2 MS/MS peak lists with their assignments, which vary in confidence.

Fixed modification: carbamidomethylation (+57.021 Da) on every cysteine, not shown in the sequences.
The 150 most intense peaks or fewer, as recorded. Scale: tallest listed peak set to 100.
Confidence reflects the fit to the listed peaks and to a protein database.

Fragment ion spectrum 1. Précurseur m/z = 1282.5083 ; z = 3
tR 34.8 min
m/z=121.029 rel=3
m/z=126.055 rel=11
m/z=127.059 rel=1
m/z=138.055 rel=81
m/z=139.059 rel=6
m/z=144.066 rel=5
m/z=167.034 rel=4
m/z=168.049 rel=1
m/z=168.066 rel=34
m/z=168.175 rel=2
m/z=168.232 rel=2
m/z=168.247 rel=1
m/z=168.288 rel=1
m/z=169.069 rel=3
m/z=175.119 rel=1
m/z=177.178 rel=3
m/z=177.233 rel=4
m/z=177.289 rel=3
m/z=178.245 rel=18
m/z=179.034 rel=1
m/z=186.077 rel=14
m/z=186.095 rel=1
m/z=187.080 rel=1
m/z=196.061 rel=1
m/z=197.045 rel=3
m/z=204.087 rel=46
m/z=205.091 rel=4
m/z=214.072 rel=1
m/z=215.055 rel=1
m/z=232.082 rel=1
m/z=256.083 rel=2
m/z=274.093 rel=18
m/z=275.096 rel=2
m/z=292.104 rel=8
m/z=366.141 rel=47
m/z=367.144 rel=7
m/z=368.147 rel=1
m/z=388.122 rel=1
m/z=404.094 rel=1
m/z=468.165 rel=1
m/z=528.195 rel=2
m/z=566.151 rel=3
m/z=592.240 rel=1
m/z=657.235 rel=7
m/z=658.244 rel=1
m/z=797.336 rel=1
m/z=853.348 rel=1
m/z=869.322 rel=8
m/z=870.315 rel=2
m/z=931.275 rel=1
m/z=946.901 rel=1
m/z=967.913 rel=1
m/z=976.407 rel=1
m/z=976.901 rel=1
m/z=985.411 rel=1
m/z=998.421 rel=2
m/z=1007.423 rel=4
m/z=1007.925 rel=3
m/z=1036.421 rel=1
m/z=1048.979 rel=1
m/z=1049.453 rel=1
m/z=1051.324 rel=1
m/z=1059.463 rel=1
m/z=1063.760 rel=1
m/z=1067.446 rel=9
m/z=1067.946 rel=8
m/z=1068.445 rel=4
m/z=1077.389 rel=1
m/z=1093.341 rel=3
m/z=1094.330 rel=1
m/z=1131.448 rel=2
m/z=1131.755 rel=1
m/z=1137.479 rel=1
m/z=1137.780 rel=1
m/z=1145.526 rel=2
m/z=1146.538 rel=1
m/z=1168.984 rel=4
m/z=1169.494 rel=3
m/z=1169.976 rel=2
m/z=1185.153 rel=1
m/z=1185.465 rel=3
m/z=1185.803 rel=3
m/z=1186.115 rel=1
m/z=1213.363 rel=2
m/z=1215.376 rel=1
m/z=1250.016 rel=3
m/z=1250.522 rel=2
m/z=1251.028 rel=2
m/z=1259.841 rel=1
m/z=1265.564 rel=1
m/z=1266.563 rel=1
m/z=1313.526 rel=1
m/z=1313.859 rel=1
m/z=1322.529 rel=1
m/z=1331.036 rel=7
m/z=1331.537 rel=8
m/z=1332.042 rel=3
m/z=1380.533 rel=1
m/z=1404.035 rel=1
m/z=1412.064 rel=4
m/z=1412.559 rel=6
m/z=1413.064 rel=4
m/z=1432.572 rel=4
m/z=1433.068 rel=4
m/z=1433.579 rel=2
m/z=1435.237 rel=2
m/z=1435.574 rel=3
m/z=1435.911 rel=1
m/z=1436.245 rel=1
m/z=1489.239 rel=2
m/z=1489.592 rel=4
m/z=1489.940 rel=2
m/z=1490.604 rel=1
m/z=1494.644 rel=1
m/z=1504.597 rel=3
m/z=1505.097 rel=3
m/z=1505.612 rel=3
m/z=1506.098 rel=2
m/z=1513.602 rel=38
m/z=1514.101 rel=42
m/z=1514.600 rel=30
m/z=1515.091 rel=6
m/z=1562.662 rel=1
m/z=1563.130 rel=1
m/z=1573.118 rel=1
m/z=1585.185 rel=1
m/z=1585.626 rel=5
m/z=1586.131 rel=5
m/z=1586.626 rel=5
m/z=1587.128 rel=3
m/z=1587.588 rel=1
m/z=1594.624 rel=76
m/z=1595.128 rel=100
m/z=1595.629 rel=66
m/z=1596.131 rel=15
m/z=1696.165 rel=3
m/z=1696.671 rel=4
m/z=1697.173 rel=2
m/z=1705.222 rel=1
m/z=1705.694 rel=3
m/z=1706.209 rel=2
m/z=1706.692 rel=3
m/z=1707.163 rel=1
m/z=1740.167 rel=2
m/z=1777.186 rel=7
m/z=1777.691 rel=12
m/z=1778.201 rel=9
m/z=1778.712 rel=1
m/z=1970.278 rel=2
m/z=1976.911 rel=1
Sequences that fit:
  ETCEHNHRQCSRHAFCTDYATGFCCHCQSK picked at isotope +1	0.15
  ETCEHN[Deamidated]HRQCSRHAFCTDYATGFCCHCQSK	0.10
A deamidated peptide is hard to tell from a heavier isotope of the unmodified one.
Explained peaks (top candidate):
y25++	1594.624
b5	657.235
b24++	1513.602
y25-H2O++	1585.626
b21-H2O++	1322.529
b24-H2O++	1504.597
b5 iso1	658.244
b24-H2O++ iso1	1505.097
b24++ iso1	1514.101
b24++ iso2	1514.600
b24++ iso3	1515.091
y25-H2O++ iso1	1586.131
y25-H2O++ iso2	1586.626
y25-H2O++ iso3	1587.128
y25++ iso1	1595.128
y25++ iso2	1595.629
y25++ iso3	1596.131

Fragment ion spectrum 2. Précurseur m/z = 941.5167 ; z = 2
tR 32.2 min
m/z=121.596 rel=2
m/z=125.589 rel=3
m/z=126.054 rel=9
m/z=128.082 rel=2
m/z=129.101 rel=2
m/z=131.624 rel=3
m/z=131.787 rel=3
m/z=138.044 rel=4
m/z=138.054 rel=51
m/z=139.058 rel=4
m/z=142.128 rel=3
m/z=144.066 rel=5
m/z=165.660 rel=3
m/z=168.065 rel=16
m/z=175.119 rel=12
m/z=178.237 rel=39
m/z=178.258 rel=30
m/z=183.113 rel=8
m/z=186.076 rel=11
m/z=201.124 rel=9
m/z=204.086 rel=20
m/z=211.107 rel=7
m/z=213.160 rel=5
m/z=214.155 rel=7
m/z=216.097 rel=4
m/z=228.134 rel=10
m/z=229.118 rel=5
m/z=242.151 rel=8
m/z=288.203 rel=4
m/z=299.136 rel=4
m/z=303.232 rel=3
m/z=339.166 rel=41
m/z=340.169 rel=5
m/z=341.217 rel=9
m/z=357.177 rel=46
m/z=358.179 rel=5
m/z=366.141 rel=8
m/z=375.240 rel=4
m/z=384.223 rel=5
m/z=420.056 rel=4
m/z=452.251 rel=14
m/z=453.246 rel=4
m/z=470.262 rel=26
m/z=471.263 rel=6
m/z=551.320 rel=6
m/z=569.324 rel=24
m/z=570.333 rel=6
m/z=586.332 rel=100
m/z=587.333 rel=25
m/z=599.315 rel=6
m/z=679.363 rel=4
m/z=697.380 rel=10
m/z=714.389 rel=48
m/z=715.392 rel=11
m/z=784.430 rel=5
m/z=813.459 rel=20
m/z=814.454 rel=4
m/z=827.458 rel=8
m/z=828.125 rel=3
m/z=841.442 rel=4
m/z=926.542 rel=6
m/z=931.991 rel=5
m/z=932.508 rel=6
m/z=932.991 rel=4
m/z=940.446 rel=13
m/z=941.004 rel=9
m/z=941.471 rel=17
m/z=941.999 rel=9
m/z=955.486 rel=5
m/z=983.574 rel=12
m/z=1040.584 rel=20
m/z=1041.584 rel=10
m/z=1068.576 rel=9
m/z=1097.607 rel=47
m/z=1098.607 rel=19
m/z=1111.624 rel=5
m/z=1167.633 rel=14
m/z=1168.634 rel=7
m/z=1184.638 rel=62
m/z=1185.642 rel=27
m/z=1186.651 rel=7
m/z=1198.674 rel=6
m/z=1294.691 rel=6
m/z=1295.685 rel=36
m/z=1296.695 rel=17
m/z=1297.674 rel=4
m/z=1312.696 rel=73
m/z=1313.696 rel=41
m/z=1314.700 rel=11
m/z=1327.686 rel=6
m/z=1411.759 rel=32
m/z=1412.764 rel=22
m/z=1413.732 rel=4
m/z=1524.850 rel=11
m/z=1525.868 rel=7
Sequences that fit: unknown

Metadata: Source species: Homo sapiens. Plasma IgG purified, digested by FASP (DTT reduction, IAA alkylation, trypsin), intact N-glycopeptides enriched with HILIC, label-free LC-MS/MS on Orbitrap Fusion Lumos (52 min gradient); pGlyco 2.0 and MaxQuant analysis. Cleavage enzyme: trypsin. Fragmentation was carried out by HCD, with Orbitrap Fusion Lumos as the instrument.